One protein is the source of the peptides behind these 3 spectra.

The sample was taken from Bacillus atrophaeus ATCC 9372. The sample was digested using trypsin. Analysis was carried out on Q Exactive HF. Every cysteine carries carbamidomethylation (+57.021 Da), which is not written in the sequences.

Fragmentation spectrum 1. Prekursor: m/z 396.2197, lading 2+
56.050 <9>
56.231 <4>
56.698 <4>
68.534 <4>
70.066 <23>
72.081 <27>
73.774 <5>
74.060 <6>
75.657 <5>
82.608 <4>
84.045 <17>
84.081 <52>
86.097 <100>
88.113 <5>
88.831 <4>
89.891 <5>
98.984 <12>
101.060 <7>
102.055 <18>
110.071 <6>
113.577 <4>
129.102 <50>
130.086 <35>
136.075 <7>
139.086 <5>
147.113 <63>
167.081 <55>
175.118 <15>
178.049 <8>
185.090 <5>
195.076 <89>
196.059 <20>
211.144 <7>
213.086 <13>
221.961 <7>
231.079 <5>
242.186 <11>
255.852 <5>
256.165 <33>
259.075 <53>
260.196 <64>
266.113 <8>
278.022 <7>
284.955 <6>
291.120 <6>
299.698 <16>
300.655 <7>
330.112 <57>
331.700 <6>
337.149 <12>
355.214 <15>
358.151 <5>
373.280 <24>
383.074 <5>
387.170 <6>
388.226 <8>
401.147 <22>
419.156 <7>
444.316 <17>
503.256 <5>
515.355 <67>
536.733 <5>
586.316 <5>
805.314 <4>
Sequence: EM(+15.99)AAILK
Match probability: 99%
Marked peaks:
ion	m/z
y(1)	147.113
y(2)	260.196
y(3)	373.280
y(4)	444.316
y(5)	515.355
y(6)++	331.700
b(4)	419.156
y(1)-H2O	129.102
y(1)-NH3	130.086
y(2)-H2O	242.186
y(6)-CH4SO++	299.698
b(2)-CH4SO	213.086
b(2)-H2O	259.075
b(3)-H2O	330.112
b(4)-H2O	401.147
a(1)	102.055
int(AAI)	256.165
immonium E-H2O	84.045
immonium K-NH3	84.081
immonium L/I	86.097

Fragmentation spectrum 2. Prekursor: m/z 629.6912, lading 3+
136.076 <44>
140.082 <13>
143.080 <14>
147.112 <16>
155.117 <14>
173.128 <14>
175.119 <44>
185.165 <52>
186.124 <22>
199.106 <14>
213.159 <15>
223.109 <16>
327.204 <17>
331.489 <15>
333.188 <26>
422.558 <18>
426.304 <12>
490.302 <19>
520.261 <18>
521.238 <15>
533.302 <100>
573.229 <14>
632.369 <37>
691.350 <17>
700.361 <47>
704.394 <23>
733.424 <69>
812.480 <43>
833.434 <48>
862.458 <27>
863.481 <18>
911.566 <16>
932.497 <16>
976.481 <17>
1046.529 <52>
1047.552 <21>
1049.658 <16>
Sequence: KALIVTADVNETVSLSAR
Match probability: 99%
Marked peaks:
ion	m/z
y(1)	175.119
y(3)	333.188
y(5)	533.302
y(6)	632.369
y(7)	733.424
y(8)	862.458
b(4)	426.304
b(8)	812.480
b(9)	911.566

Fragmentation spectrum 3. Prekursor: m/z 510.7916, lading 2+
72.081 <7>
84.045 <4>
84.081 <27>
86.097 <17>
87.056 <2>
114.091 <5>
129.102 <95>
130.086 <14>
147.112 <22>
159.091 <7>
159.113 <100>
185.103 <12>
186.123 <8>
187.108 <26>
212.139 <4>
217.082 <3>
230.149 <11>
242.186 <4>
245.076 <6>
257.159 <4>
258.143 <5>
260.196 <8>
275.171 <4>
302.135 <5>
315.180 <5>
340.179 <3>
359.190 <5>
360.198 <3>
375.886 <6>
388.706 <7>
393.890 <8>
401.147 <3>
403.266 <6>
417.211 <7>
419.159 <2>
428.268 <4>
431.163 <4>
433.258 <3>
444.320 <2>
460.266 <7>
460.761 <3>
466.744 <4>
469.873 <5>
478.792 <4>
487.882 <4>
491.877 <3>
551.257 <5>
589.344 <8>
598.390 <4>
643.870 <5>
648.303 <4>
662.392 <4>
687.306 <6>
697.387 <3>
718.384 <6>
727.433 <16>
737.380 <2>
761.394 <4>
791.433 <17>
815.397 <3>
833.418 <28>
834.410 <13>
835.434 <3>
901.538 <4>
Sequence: TKEM(+15.99)AAILK
Match probability: 99%
Marked peaks:
ion	m/z
y(1)	147.112
y(2)	260.196
y(4)	444.320
y(6)	662.392
y(7)	791.433
y(8)++	460.266
b(2)	230.149
b(3)	359.190
b(6)	648.303
b(7)	761.394
y(1)-H2O	129.102
y(1)-NH3	130.086
y(2)-H2O	242.186
y(6)-CH4SO	598.390
y(7)-CH4SO	727.433
y(8)-CH4SO++	428.268
b(2)-H2O	212.139
b(7)-CH4SO	697.387
precursor-CH4SO++	478.792
immonium E-H2O	84.045
immonium K-NH3	84.081
immonium L/I	86.097
Likely co-fragmented peptide: SVDEWKQK, 2+, precursor 510.26. Ions: b(2) 187.108, y(2) 275.171, b(3) 302.135, y(3) 403.266, y(4) 589.344, y(5) 718.384, y(6) 833.418

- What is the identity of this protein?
  Large ribosomal subunit protein uL4 (rplD, A0ABM5M3N9).

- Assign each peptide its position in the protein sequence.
  TKEMAAILK (136-144), EMAAILK (138-144), KALIVTADVNETVSLSAR (151-168).

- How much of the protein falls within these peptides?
  The sequence coverage is 27 of 207 residues, equal to 13%.